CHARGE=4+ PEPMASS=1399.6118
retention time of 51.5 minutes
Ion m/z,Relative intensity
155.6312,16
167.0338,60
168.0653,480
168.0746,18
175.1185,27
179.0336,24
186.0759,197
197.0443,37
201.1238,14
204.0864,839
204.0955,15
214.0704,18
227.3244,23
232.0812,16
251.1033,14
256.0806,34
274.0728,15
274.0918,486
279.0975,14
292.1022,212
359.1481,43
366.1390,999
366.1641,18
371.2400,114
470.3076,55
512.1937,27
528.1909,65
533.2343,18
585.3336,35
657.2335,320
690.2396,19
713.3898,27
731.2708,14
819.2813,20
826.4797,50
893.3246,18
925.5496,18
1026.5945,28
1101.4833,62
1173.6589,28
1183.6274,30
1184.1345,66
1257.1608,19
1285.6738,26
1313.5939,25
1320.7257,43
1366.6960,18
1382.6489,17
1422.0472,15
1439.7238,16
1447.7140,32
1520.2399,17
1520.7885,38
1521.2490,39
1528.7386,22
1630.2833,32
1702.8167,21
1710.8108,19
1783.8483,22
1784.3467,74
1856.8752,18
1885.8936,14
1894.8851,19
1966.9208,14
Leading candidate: unassigned
Observed mass: 5594.418 Da

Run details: The peptides come from proteins digested with trypsin. Frag. method: HCD.